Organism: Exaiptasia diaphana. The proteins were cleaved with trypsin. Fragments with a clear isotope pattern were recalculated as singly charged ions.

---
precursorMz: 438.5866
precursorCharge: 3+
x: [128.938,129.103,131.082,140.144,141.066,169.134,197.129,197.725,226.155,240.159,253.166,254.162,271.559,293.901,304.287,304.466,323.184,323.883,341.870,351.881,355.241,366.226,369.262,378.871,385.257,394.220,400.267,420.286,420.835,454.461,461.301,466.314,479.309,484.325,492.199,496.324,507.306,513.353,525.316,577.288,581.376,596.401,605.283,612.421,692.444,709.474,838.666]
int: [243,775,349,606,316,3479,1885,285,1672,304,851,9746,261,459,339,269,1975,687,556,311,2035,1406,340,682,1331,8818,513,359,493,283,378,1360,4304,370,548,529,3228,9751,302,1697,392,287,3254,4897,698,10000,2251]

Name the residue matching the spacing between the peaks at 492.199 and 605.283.
A gap of 113.084 fits leucine or isoleucine (L/I), residue mass 113.084.

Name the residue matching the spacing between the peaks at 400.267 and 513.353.
The residue mass of leucine or isoleucine (L/I) is 113.084, which matches the gap of 113.086.

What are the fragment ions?
| m/z | ion |
|---|---|
| 400.267 | y(3) +RPK |
| 513.353 | y(4) +I |
| 612.421 | y(5) +V |
| 709.474 | y(6) +P |
| 355.241 | y(6)^2 |
| 254.162 | b(2) +RP |
| 492.199 | b(4) +S(ph)A |
| 605.283 | b(5) +I |
| 129.103 | y(1)-18 |
| 226.155 | y(2)-18 |
| 496.324 | y(4)-17 |
| 692.444 | y(6)-17 |
| 323.184 | b(3)-98 |
| 394.220 | b(4)-98 |
| 507.306 | b(5)-98 |
| 577.288 | a(5) |
| 169.134 | internal PV-28 |
| 197.129 | internal PV |
| 369.262 | internal VIR |
| 466.314 | internal PVIR |

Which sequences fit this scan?
RPS(ph)AIPVIRPK (0.99)